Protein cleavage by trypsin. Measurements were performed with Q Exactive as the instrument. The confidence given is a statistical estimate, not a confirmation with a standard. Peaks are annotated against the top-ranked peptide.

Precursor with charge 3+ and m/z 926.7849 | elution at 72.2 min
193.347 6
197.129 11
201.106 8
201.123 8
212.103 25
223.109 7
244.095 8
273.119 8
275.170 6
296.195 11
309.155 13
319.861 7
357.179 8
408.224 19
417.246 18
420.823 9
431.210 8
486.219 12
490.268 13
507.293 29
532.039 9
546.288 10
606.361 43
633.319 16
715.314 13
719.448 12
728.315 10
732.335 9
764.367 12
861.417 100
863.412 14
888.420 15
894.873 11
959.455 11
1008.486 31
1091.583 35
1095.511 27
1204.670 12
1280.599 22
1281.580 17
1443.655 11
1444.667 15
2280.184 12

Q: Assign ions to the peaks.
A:
  861.417 y8
  606.361 b6
  1091.583 b10
  1008.486 y9
  507.293 b5
  1095.511 y10
  212.103 b2
  1280.599 y12
  408.224 b4
  417.246 y4
  633.319 y6
  1444.667 y13 13C
  490.268 b5-NH3
  309.155 b3
  1204.670 b11
  764.367 y7
  486.219 internal-LENE
  719.448 b7
  296.195 internal-PVV
  1443.655 y13
  197.129 internal-PV
  546.288 y5
  357.179 internal-LEN
  431.210 y8 2+
  273.119 internal-GQS
  244.095 internal-EN
  275.170 y2

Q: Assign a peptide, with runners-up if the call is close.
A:
1) PNPVVVLENELMYGQSFPMSEAAQK 99%

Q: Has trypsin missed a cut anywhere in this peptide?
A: Zero.